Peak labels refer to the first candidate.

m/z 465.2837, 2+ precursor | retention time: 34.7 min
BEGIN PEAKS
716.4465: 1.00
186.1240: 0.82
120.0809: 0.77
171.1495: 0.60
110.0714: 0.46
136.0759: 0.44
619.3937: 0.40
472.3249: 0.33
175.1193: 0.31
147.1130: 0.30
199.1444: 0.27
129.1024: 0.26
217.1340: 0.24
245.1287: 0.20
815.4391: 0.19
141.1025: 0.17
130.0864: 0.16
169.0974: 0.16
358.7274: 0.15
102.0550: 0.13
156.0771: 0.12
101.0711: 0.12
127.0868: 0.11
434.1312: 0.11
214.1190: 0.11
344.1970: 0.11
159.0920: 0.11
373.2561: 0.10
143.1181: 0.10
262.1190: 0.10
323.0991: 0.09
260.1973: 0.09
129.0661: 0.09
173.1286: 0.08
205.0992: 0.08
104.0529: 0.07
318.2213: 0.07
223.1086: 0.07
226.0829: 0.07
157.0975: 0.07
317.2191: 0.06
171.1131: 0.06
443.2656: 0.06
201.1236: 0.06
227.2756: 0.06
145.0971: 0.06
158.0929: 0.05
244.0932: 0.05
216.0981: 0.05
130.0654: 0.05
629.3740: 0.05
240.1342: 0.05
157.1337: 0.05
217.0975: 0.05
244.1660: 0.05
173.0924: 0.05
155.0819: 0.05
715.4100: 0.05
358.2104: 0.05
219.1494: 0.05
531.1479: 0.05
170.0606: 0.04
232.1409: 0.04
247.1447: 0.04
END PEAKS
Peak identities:
175.12,y(1) +R
373.26,y(3) +VV
472.32,y(4) +V
619.39,y(5) +F
716.45,y(6) +P
358.73,y(6)(2+)
214.12,b(2) +NV
158.09,y(1)-17
186.12,a(2)
344.20,int(VPF)
443.27,int(VPFV)
120.08,Imm-F
Shortlist:
1) NVPFVVVR: 0.99
Mods: none
Elemental formula: C44H72N12O10
Precursor error: +3.7 ppm
Matched intensity: 40%
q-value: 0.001
Observed mass: 928.553 Da
Peptide ends: one end was not made by the enzyme
Order taken from the database: N1-V2

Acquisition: The digest was prepared with trypsin. Spectra were acquired by HCD fragmentation.